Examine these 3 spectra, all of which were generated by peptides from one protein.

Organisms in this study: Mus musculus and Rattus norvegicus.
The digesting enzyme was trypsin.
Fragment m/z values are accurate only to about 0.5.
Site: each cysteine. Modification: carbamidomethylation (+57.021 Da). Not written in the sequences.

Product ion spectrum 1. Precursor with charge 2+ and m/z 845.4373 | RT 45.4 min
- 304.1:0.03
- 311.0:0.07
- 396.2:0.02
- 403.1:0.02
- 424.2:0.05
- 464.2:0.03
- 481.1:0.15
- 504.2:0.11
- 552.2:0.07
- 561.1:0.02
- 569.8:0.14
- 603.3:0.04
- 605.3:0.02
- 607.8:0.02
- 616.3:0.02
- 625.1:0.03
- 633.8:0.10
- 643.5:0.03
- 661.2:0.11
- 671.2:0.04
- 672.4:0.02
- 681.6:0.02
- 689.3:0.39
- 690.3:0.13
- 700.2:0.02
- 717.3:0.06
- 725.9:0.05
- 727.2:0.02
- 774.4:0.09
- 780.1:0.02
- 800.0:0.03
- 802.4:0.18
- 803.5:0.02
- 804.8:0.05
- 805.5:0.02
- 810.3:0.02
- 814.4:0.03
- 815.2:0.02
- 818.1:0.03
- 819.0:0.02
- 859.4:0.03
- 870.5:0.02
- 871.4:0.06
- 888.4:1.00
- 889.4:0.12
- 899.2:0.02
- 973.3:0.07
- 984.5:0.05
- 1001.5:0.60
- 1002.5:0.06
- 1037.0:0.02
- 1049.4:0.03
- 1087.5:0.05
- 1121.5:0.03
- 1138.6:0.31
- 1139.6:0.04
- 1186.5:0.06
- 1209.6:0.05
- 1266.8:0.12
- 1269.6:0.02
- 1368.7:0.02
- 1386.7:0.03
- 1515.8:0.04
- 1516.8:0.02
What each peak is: 304.1 (y2 +ER); 403.1 (y3 +V); 504.2 (y4 +T); 603.3 (y5 +V); 717.3 (y6 +N); 888.4 (y8 +GN); 1001.5 (y9 +L); 1138.6 (y10 +H); 569.8 (y10^2+); 1209.6 (y11 +A); 605.3 (y11^2+); 1266.8 (y12 +G); 633.8 (y12^2+); 725.9 (y14^2+ +AL); 311.0 (b3 +[Gln->pyro-Glu]-QQA); 424.2 (b4 +L); 481.1 (b5 +G); 552.2 (b6 +A); 689.3 (b7 +H); 802.4 (b8 +L); 859.4 (b9 +G); 973.3 (b10 +N); 1087.5 (b11 +N); 1186.5 (b12 +V); 1386.7 (b14 +TV); 1515.8 (b15 +E); 814.4 (y7-NH3); 871.4 (y8-NH3); 984.5 (y9-NH3); 1121.5 (y10-NH3); 464.2 (b5-NH3); 671.2 (b7-H2O); 1269.6 (b13-H2O); 1368.7 (b14-H2O); 396.2 (a4); 661.2 (a7); 774.4 (a8); 803.5 (b8 isotope); 815.2 (y7-NH3 isotope); 889.4 (y8 isotope); 1002.5 (y9 isotope); 1139.6 (y10 isotope); 1516.8 (b15 isotope)
Call: [Gln->pyro-Glu]-QQALGAHLGNNVTVER [99%]

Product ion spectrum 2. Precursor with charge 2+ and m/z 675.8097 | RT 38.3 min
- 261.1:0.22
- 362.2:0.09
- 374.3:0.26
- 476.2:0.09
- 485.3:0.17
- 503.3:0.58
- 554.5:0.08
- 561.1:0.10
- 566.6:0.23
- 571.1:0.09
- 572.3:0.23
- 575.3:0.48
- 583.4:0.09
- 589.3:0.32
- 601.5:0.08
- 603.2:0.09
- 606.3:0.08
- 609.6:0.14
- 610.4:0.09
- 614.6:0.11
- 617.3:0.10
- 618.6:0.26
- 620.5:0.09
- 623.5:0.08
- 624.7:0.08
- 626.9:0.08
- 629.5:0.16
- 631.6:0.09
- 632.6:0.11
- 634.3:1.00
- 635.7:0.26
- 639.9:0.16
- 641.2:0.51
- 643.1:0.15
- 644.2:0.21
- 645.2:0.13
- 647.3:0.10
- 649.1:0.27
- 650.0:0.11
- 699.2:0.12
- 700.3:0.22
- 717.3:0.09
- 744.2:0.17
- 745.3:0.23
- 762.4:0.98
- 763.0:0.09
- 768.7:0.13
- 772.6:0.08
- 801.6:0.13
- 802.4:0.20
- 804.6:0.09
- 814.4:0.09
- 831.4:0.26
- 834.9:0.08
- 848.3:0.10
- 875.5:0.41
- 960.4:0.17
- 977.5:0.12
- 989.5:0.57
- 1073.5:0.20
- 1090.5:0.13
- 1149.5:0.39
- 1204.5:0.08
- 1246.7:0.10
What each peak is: 261.1 (y2 +NK); 374.3 (y3 +L); 503.3 (y4 +E); 634.3 (y5 +M); 762.4 (y6 +Q); 875.5 (y7 +L); 989.5 (y8 +N); 1149.5 (y9 +C); 575.3 (y9^2+); 362.2 (b3 +NSC); 476.2 (b4 +N); 589.3 (b5 +L); 717.3 (b6 +Q); 848.3 (b7 +M); 977.5 (b8 +E); 1090.5 (b9 +L); 1204.5 (b10 +N); 485.3 (y4-H2O); 617.3 (y5-NH3); 745.3 (y6-NH3); 572.3 (b5-NH3); 699.2 (b6-H2O); 700.3 (b6-NH3); 831.4 (b7-NH3); 960.4 (b8-NH3); 1073.5 (b9-NH3)
Call: NSCNLQMELNK [99%]

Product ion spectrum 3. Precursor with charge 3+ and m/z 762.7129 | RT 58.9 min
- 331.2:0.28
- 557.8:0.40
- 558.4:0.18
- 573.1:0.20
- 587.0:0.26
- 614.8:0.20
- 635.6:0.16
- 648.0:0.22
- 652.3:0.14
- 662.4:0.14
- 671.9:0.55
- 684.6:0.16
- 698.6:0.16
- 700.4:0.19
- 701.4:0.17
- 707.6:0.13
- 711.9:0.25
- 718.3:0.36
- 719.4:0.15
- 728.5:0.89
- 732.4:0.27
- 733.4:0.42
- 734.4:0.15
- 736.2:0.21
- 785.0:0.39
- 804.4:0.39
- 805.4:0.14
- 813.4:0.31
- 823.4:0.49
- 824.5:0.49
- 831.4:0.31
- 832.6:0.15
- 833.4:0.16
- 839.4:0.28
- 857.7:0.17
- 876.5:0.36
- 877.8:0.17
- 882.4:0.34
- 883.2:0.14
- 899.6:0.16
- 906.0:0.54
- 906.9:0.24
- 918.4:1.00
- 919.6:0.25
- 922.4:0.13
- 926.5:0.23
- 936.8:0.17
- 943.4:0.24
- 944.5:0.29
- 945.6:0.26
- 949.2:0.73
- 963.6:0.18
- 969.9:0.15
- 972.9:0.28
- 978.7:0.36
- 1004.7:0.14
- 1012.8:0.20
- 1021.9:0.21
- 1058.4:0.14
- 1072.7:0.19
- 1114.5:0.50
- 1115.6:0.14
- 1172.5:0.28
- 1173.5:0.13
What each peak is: 331.2 (y3 +SPK); 733.4 (y6 +CEL); 804.4 (y7 +A); 918.4 (y8 +N); 1114.5 (y10 +PV); 557.8 (y10^2+); 614.8 (y11^2+ +N); 671.9 (y12^2+ +N); 728.5 (y13^2+ +I); 785.0 (y14^2+ +L); 718.3 (b7); 831.4 (b8 +L); 944.5 (b9 +I); 1058.4 (b10 +N); 1172.5 (b11 +N); 587.0 (b11^2+); 635.6 (b12^2+ +P); 857.7 (b16^2+); 922.4 (b17^2+ +E); 978.7 (b18^2+ +L); 1021.9 (b19^2+ +S); 813.4 (b8-H2O); 719.4 (b7 isotope); 734.4 (y6 isotope); 805.4 (y7 isotope); 832.6 (b8 isotope); 919.6 (y8 isotope); 1115.6 (y10 isotope); 1173.5 (b11 isotope)
Call: SASACQILINNPVNACELSPK [99%]

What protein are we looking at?
Centriolar coiled-coil protein of 110 kDa (Ccp110, Q7TSH4, Mus musculus).

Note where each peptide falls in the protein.
SASACQILINNPVNACELSPK (380-400), QQALGAHLGNNVTVER (460-475), NSCNLQMELNK (532-542).

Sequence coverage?
5% of the protein: 48 of 1004 residues.